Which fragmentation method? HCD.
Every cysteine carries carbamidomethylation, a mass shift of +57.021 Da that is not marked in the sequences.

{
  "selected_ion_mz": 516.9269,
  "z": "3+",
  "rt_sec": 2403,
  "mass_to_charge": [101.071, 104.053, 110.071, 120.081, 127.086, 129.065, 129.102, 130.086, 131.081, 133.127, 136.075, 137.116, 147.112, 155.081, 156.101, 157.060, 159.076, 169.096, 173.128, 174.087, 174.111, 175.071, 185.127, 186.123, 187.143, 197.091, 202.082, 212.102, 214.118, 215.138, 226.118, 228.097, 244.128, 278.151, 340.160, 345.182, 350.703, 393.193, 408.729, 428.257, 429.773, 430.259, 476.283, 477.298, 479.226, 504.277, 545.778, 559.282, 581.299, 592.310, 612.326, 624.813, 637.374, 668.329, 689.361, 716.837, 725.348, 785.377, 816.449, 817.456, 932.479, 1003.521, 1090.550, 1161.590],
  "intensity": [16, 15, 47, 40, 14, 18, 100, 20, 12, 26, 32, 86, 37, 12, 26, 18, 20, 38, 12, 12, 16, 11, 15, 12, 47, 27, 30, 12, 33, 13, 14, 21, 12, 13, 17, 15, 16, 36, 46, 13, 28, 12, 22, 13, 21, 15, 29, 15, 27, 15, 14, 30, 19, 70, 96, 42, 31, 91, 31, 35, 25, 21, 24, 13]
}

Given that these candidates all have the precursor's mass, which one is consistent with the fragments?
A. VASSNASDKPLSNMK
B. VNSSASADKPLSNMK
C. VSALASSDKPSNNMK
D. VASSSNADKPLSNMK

The answer is VNSSASADKPLSNMK, option B. Matched b and y fragment ions: 11 for A, 17 for B, 3 for C and 11 for D.

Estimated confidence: very strong, 99%
Explained peaks: 129.102 [y1-H2O], 689.361 [y6], 668.329 [y13 2+], 716.837 [y14-NH3 2+], 147.112 [y1], 817.456 [y7], 214.118 [b2], 725.348 [y14 2+], 624.813 [y12 2+], 545.778 [y10 2+], 581.299 [y11 2+], 197.091 [b2-NH3], 932.479 [y8], 1090.550 [y10], 1003.521 [y9], 479.226 [y4], 130.086 [y1-NH3], 345.182 [y6 2+], 104.053 [Imm-M], 592.310 [y5], 278.151 [y2], 1161.590 [y11], 186.123 [a2]